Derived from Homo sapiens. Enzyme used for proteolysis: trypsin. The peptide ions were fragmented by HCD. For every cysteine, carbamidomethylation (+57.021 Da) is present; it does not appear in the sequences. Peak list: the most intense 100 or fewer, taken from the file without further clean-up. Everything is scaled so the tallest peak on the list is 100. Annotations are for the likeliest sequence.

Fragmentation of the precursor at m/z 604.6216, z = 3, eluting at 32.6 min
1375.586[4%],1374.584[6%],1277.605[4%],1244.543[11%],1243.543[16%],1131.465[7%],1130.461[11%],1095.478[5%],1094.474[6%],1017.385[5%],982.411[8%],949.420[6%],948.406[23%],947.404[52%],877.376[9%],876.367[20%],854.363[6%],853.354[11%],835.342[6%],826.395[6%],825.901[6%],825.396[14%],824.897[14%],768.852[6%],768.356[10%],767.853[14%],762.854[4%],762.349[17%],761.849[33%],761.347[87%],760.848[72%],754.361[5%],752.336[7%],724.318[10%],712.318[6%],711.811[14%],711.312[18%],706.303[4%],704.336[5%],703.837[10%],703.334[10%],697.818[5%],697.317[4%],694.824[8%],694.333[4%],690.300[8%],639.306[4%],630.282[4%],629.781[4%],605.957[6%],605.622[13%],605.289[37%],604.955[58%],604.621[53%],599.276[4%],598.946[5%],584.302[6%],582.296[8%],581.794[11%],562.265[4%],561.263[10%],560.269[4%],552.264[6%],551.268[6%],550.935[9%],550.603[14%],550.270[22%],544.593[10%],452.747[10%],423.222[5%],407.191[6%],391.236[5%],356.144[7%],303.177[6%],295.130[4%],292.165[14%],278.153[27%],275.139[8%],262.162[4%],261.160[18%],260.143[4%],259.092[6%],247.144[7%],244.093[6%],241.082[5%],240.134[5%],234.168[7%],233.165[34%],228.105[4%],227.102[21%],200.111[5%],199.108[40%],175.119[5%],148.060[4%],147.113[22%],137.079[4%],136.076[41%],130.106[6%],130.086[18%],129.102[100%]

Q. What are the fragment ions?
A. {"147.113": "y1+", "278.153": "y2+", "391.236": "y3+", "452.747": "y7++", "581.794": "y9++", "1277.605": "y10+", "639.306": "y10++", "703.334": "y11++", "760.848": "y12++", "824.897": "y13++", "550.270": "y13+++", "292.165": "b2+", "407.191": "b3+", "711.312": "b11++", "767.853": "b12++", "129.102": "y1-H2O+", "130.086": "y1-NH3+", "260.143": "y2-H2O+", "694.333": "y11-H2O++", "694.824": "y11-NH3++", "752.336": "y12-NH3++", "275.139": "b2-NH3+", "598.946": "precursor-NH3+++", "604.621": "precursor+++", "136.076": "imm. Y", "130.106": "y1-H2O+ M+1", "137.079": "imm. Y M+1", "550.603": "y13+++ M+1", "550.935": "y13+++ M+2", "551.268": "y13+++ M+3", "582.296": "y9++ M+1", "599.276": "precursor-NH3+++ M+1", "604.955": "precursor+++ M+1", "605.289": "precursor+++ M+2", "605.622": "precursor+++ M+3", "703.837": "y11++ M+1", "704.336": "y11++ M+2", "711.811": "b11++ M+1", "712.318": "b11++ M+2", "761.347": "y12++ M+1", "761.849": "y12++ M+2", "762.349": "y12++ M+3", "768.356": "b12++ M+1", "768.852": "b12++ M+2", "825.396": "y13++ M+1", "825.901": "y13++ M+2"}

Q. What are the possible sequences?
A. YKDQDEEDRELIMK
Match confidence: 0.99
Other contenders: none